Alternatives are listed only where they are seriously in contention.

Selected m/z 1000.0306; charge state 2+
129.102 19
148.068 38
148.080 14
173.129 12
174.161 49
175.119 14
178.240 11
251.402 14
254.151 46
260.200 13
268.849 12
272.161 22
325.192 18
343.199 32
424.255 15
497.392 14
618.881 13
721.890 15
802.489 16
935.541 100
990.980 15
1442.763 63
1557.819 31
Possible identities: {"ATVAVDPNDNSIAMNIIIK": "90%"}
Calculated monoisotopic mass: 1998.0456 Da
Precursor error: +0.5 ppm
Protein match: Probable coatomer subunit gamma (copg-1, Q22498)
Organism: Caenorhabditis elegans
Residues whose order the peaks leave open: A1-V3, V5-D6, P7-I12, A13-I17, I18-K19
Marked peaks: 129.102 is y(1)-H2O, 254.151 is b(3)-H2O, 260.200 is y(2), 272.161 is b(3), 325.192 is b(4)-H2O, 343.199 is b(4), 424.255 is b(5)-H2O, 721.890 is y(13)++, 802.489 is y(7), 1442.763 is y(13)

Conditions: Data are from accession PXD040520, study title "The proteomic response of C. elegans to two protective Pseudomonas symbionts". Sample: Caenorhabditis elegans. Conditions of this sample: material: whole body; genotype: wild type; treatment: Escherichia coli OP50 (control); time: 12 h post L4 (young adult); medium: peptone-free medium plates. Proteolytic enzyme: trypsin. The instrument in this experiment was Orbitrap Fusion Lumos; ions were fragmented by HCD.